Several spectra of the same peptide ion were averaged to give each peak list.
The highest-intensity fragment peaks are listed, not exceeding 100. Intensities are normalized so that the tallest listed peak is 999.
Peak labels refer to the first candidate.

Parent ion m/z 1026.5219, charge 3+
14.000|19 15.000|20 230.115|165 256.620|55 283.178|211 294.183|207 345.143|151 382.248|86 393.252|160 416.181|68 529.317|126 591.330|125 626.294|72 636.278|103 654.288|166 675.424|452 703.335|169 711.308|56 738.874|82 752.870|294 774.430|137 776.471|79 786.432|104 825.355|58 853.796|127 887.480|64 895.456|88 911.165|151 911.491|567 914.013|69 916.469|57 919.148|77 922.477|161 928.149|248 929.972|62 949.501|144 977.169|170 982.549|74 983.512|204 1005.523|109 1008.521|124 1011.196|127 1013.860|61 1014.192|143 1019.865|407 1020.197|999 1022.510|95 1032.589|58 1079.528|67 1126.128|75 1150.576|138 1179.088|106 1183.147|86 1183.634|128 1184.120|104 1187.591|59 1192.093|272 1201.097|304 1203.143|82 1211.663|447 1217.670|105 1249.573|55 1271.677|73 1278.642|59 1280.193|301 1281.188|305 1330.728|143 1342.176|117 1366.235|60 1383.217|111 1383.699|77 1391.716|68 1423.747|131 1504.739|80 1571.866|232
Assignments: 230.115: b2, 283.178: int PGK, 294.183: y2, 345.143: b3, 382.248: int PGKV, 393.252: y3, 416.181: b4, 529.317: int PGKVF, 626.294: a6, 636.278: b6-H2O, 654.288: b6, 675.424: y6, 703.335: b13++, 711.308: b7, 752.870: b14++, 776.471: y7, 825.355: b8, 929.972: b18++, 1022.510: b20++, 1079.528: b21++, 1249.573: b12, 1281.188: y24++, 1383.699: b27-H2O++, 1504.739: b14
Matches:
1) TQDATHGNSLSHRVPGSIGQNQ(ox)TPGKVFK (confidence 0.99)
Mods: oxidation on Q22 | Share of listed intensity explained: 30% | Backbone bonds with an ion: 17 of 28

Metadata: Material from Escherichia coli was analysed. Fragmentation mode: HCD.